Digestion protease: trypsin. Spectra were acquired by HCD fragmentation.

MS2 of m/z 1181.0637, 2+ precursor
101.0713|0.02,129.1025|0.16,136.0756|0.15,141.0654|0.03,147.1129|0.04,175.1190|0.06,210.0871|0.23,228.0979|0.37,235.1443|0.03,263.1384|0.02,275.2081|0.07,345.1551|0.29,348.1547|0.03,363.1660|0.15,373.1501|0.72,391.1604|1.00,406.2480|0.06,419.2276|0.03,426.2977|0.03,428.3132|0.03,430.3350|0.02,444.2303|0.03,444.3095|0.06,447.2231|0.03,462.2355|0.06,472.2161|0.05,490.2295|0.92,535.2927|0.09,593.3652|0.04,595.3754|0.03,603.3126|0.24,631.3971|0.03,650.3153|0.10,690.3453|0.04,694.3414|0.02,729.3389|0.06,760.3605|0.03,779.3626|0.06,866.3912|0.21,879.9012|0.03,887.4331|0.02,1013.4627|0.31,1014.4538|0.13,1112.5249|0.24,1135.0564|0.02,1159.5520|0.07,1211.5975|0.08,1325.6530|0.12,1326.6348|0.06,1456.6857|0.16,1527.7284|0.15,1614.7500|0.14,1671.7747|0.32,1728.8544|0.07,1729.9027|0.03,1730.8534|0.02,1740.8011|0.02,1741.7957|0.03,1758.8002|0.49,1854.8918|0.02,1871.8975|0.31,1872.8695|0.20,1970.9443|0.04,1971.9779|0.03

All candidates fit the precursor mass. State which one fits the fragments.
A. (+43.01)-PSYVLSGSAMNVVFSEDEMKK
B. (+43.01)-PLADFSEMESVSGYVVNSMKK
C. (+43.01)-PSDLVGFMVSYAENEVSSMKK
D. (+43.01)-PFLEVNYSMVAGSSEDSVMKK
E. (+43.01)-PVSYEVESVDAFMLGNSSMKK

Candidate A. Count of matched b and y ions: 25 for A, 4 for B, 5 for C, 4 for D and 7 for E.

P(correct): 99%
Peak identities:
147.1129,y1
275.2081,y2
406.2480,y3
535.2927,y4
650.3153,y5
779.3626,y6
866.3912,y7
1013.4627,y8
1112.5249,y9
1211.5975,y10
1325.6530,y11
1456.6857,y12
1527.7284,y13
1614.7500,y14
1671.7747,y15
1758.8002,y16
879.9012,y16²⁺
1871.8975,y17
1970.9443,y18
141.0654,b1
228.0979,b2
391.1604,b3
490.2295,b4
603.3126,b5
690.3453,b6
129.1025,y1-H2O
1740.8011,y16-H2O
1741.7957,y16-NH3
210.0871,b2-H2O
373.1501,b3-H2O
472.2161,b4-H2O
887.4331,b9-H2O
363.1660,a3
462.2355,a4
235.1443,internal YV-CO
263.1384,internal YV
444.2303,internal MNVV
136.0756,Imm-Y